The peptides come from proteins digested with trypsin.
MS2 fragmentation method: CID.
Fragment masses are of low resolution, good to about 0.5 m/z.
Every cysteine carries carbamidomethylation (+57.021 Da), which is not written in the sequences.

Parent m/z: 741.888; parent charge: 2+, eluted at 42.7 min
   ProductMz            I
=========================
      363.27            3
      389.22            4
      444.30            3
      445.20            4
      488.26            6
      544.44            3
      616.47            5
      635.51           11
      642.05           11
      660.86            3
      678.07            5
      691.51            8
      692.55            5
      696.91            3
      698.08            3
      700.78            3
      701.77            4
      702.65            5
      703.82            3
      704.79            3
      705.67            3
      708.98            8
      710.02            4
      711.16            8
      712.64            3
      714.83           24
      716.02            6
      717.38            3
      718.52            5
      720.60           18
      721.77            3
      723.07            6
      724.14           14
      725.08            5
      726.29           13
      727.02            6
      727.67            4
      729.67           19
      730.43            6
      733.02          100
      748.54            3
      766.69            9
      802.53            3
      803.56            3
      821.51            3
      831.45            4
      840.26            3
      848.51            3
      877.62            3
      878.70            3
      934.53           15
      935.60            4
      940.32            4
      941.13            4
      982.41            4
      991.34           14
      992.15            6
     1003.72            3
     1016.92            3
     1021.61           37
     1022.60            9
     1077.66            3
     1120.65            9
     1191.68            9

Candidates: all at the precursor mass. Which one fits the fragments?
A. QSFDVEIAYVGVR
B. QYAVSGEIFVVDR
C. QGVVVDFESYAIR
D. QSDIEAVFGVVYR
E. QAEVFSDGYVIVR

Option B, QYAVSGEIFVVDR. The number of matched b and y ions is 4 for A, 12 for B, 1 for C, 2 for D and 3 for E.

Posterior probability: 0.99
Assigned peaks:
m/z 363.27: b3
m/z 389.22: y3
m/z 444.30: b4-H2O
m/z 445.20: b4-NH3
m/z 488.26: y4
m/z 635.51: y5
m/z 717.38: b7-H2O
m/z 733.02: p-H2O^2
m/z 748.54: y6
m/z 831.45: b8-NH3
m/z 848.51: b8
m/z 934.53: y8
m/z 935.60: y8+i
m/z 1021.61: y9
m/z 1022.60: y9+i
m/z 1077.66: b10-NH3
m/z 1120.65: y10
m/z 1191.68: y11